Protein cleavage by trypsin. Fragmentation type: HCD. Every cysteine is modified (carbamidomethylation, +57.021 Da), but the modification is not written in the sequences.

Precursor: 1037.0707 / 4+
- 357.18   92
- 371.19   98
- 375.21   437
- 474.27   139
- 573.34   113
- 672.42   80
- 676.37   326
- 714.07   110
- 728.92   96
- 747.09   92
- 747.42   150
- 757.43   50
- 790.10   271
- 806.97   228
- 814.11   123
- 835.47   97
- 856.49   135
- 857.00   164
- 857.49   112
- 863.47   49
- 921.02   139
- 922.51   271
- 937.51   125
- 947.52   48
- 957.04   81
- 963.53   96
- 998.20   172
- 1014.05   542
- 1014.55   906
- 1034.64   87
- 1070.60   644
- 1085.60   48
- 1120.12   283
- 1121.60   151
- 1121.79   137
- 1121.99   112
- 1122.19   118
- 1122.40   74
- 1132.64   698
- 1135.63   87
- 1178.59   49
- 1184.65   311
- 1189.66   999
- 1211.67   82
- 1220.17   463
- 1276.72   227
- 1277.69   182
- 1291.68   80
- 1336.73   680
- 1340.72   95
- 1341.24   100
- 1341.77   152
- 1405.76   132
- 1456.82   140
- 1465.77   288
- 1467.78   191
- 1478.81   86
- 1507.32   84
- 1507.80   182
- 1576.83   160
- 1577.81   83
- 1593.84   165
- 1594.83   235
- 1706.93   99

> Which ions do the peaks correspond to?
y(3)+ +MPK 375.21 | y(4)+ +V 474.27 | y(5)+ +V 573.34 | y(6)+ +V 672.42 | y(7)+ +Y 835.47 | y(8)+ +S 922.51 | y(10)+ +PI 1132.64 | y(11)+ +G 1189.66 | y(12)+ +F 1336.73 | y(13)+ +E 1465.77 | y(14)+ +Q 1593.84 | y(15)+ +L 1706.93 | b(4)+ 357.18 | b(14)+ 1456.82 | b(14)++ 728.92 | b(15)++ +G 757.43 | b(16)++ +V 806.97 | b(17)++ +V 856.49 | b(18)++ +E 921.02 | b(20)++ +AD 1014.05 | b(20)+++ 676.37 | b(21)++ +L 1070.60 | b(21)+++ 714.07 | b(22)++ +V 1120.12 | b(22)+++ 747.09 | b(23)++ +E 1184.65 | b(23)+++ 790.10 | b(24)++ +A 1220.17 | b(25)++ +L 1276.72 | b(26)++ +Q 1340.72 | b(28)++ +EF 1478.81 | b(29)++ +G 1507.32 | y(14)-NH3+ 1576.83 | b(12)-NH3+ 1211.67 | b(19)-H2O++ 947.52 | int LQE 371.19 | b(22)+++ M+1 747.42 | b(17)++ M+1 857.00 | b(20)++ M+1 1014.55

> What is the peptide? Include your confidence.
#1 TPASPVVHIRGLIDGVVEADLVEALQEFGPISYVVVMPK (prob. 0.99)

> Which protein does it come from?
Heterogeneous nuclear ribonucleoprotein L (HNRNPL, P14866), residues 98 to 136.

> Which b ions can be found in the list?
b4, b14, b15, b16, b17, b18, b20, b21, b22, b23, b24, b25, b26, b28 and b29.